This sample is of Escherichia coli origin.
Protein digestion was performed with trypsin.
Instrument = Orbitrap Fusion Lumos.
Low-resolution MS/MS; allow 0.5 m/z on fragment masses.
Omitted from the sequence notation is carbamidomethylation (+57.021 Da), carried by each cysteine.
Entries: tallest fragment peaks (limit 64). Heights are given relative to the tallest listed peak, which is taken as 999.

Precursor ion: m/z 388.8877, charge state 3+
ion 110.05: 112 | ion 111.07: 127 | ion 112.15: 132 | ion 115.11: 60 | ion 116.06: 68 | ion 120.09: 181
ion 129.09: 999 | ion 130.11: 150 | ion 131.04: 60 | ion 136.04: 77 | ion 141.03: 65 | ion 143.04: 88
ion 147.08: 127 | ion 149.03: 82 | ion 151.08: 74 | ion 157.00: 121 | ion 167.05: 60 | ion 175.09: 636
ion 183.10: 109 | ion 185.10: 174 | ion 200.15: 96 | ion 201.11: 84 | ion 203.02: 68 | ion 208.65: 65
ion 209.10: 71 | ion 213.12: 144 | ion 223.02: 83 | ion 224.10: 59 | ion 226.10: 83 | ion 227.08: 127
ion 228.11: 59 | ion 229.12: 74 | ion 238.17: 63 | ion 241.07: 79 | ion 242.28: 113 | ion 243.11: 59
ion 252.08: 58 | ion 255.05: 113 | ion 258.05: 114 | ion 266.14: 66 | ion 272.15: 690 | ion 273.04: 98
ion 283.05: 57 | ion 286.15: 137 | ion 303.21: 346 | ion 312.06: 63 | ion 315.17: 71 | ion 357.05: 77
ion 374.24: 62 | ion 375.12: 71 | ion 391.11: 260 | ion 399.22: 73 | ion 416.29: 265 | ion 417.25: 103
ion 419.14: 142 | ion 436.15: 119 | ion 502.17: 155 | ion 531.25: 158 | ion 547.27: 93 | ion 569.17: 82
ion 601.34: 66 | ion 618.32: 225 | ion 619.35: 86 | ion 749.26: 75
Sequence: ALSM(ox)MAKVGLK (70%); else ALSMM(ox)AKVGLK (25%)
Protein: Dipeptide transport ATP-binding protein DppF (dppF, P37313); Location: 141-151; Species: Escherichia coli
Fragment annotation for the first candidate: 129.09 y1-H2O, 147.08 y1, 167.05 b2-H2O, 185.10 b2, 208.65 y4++, 272.15 b3, 375.12 b7++, 399.22 y4-NH3, 416.29 y4, 417.25 y4 isotope, 419.14 b4, 547.27 y10++, 749.26 b7